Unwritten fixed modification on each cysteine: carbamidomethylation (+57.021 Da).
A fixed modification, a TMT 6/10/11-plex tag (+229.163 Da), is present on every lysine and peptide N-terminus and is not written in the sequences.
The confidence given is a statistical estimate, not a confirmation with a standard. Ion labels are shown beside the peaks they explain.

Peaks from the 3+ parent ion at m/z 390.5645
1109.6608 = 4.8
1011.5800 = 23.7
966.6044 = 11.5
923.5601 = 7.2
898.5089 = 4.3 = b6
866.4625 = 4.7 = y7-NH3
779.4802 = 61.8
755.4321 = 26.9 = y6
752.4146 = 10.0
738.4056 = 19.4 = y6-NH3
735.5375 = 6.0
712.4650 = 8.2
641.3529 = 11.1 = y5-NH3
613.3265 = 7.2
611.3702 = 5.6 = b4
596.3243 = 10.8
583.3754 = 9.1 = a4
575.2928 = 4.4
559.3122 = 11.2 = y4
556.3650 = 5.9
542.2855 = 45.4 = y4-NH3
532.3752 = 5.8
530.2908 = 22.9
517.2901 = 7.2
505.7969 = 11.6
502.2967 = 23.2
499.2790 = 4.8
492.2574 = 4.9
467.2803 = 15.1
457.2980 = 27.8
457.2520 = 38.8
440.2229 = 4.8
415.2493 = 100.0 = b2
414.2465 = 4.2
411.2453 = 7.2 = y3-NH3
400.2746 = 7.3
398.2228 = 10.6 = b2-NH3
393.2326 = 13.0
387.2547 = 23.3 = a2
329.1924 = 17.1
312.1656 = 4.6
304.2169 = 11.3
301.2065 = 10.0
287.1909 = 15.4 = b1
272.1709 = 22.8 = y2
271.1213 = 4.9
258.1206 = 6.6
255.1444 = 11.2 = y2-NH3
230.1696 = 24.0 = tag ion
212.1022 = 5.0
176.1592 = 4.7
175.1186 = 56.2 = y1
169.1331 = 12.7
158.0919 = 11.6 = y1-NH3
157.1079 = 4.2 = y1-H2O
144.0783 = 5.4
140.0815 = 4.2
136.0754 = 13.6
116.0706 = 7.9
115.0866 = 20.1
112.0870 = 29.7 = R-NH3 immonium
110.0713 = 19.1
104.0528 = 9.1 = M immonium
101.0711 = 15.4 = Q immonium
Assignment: GQPVMRPR
Confidence: 0.99
Alternative assignments: n/a
Theoretical neutral mass: 1168.6702 Da | Precursor error: +1.3 ppm | Cleavages seen: 5 of 7 | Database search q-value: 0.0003 | Protein match: Peripheral plasma membrane protein CASK (NEMVEDRAFT_v1g209174, A7SAA1) | Protein's organism: Nematostella vectensis

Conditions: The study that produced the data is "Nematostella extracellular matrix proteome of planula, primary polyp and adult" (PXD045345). This sample is of Nematostella vectensis origin. Sample details: material: decellularized mesoglea (extracellular matrix). Protein cleavage by trypsin. The instrument used was Q Exactive.